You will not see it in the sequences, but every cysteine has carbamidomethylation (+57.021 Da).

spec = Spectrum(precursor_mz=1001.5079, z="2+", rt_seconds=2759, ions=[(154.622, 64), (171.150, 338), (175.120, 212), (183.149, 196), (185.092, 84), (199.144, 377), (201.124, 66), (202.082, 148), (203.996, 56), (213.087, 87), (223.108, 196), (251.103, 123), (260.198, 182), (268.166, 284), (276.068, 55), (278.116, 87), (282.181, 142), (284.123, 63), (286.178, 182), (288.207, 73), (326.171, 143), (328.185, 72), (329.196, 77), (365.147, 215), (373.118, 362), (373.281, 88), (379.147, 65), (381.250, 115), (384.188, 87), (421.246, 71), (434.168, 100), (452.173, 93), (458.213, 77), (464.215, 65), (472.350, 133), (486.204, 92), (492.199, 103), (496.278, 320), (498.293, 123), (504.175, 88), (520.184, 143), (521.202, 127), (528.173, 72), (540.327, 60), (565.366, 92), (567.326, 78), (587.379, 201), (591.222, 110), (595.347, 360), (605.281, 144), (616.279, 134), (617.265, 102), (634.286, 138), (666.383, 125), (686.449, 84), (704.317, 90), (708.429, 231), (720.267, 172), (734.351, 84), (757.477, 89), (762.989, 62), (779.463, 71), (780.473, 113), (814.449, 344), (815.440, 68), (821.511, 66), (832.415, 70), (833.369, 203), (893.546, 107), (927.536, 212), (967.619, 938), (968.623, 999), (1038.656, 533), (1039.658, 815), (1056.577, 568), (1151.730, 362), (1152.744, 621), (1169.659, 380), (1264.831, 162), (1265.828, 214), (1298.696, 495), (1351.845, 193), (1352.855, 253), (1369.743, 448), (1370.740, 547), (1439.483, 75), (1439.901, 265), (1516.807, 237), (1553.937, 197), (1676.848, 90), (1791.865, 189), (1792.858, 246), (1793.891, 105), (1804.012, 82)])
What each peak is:
175.120,y1+
288.207,y2+
814.449,y6+
927.536,y7+
1056.577,y8+
1169.659,y9+
1298.696,y10+
1369.743,y11+
1516.807,y12+
1676.848,y13+
1791.865,y14+
326.171,b3+
486.204,b4+
704.317,b6+
183.149,a2+
373.118,internal-PDC
379.147,internal-CFA
591.222,internal-PDCFA
720.267,internal-PDCFAE
1370.740,y11+ iso1
1792.858,y14+ iso1
Sequence: LPDCFAEIEISYYLLR
Probability correct: 99%
Calculated mass: 2000.9918 Da
Matched intensity: 29%
Backbone bonds with an ion: 11 of 15
Observed mass: 2001.001 Da
Order not shown by the fragments: L1-P2, S11-L14
Probably mixed in: VVSYNSSLLAPIAVDVILK [z=2] - b2+ 199.144, y2+ 260.198, b3+ 286.178, y3+ 373.281, y4+ 472.350, y5+ 587.379, y6+ 686.449, y9+ 967.619, y10+ 1038.656, y12+ 1264.831

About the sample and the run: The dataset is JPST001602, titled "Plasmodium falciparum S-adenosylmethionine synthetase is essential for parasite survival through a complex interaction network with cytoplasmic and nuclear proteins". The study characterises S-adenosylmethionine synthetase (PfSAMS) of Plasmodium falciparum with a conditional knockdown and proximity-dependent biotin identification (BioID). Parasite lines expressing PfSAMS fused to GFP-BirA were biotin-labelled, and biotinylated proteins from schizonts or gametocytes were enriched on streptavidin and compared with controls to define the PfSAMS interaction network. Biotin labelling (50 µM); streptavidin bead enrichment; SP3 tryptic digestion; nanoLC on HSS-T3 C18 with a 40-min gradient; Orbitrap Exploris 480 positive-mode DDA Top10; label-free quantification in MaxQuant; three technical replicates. Recorded for this sample: organism: Plasmodium falciparum; strain: NF54; extract: streptavidin pull-down of biotinylated proteins; method: nanoLC-MS/MS Orbitrap Exploris 480 DDA positive mode. Enzyme: trypsin. Peptides were fragmented with HCD.